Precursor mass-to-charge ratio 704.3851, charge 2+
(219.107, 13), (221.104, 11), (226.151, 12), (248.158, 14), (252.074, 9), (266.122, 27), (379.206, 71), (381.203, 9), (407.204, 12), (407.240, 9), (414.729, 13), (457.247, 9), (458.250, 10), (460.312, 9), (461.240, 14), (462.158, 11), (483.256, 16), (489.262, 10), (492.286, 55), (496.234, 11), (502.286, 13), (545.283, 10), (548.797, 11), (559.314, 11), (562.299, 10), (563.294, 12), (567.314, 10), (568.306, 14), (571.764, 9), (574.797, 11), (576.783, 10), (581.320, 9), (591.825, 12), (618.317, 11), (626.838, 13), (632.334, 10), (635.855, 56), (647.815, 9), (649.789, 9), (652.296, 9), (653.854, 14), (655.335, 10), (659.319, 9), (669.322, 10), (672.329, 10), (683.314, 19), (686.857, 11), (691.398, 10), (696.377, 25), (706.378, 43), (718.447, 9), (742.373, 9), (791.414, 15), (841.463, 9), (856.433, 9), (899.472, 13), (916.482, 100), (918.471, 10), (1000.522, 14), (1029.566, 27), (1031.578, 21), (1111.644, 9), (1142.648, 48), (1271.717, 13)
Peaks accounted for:
- y2 +TK, 248.158
- y4 +QW, 562.299
- y7 +PKE, 916.482
- y8 +L, 1029.566
- y9 +I, 1142.648
- y10 2+ +Q, 635.855
- b2 +HQ, 266.122
- b3 +I, 379.206
- b4 +L, 492.286
Proposed peptide: HQILPKEQWTK
Chance of being right: 99%
Alternatives: none in contention
Mods: none | Chemical formula: C65H102N18O17 | Calculated monoisotopic mass: 1406.7670 Da | Intensity explained: 38% | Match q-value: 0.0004 | Observed mass: 1406.756 Da | Order not fixed by the main ion series: P5-E7, Q8-W9, T10-K11

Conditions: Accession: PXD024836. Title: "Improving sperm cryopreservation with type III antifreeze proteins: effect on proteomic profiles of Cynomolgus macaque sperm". Sample conditions: organism: Macaca fascicularis; material: sperm. The proteins were cleaved with trypsin. Spectra were acquired on timsTOF Pro.